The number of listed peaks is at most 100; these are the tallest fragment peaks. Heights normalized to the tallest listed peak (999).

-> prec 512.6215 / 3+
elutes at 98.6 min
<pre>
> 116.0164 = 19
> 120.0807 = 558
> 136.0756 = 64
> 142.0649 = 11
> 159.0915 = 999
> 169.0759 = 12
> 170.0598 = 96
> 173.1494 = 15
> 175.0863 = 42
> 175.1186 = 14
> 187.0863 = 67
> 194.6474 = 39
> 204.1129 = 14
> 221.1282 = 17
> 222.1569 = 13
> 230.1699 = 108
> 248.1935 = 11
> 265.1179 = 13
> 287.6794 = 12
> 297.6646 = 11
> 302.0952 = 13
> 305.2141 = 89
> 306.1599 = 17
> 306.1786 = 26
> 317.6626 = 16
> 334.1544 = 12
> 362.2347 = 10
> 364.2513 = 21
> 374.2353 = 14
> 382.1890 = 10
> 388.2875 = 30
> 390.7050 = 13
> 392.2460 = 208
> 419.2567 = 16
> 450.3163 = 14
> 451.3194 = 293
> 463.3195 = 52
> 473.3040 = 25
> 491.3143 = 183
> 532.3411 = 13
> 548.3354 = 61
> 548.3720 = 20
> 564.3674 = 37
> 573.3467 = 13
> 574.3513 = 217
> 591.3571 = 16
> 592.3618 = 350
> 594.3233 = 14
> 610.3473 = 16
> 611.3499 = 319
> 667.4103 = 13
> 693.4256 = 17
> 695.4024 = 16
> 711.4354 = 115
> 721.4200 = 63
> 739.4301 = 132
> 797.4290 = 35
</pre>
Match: [+304.2071]-SVTFWC[+57.0215]K[+304.2071]
Probability: 0.99
Not ruled out: -
Mods: a TMTpro tag on the N-terminus, carbamidomethylation on C6 and a TMTpro tag on K7; Chemical formula: C59[13C]14H112N12[15N]4O17S; Monoisotopic mass: 1534.8463 Da; Error: -2.4 ppm; Share of listed intensity explained: 81%; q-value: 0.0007; Protein: Titin (TTN, Q8WZ42); Precursor neutral mass: 1534.843 Da
Assignments: 120.0807: immonium F, 159.0915: immonium W, 297.6646: y2-NH3++, 305.2141: tag ion, 306.1599: internal FW-CO, 306.1786: y2++, 334.1544: internal FW, 364.2513: a1+, 390.7050: y3-NH3++, 392.2460: b1+, 451.3194: y1+, 463.3195: a2+, 473.3040: b2-H2O+, 491.3143: b2+, 564.3674: a3+, 574.3513: b3-H2O+, 592.3618: b3+, 594.3233: y2-NH3+, 611.3499: y2+, 711.4354: a4+, 721.4200: b4-H2O+, 739.4301: b4+, 797.4290: y3+

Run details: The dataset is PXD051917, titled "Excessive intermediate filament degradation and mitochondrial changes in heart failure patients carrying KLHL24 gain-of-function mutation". Sample: Homo sapiens. Proteins were digested with trypsin. Spectra were acquired by HCD fragmentation; the instrument was Orbitrap Exploris 480.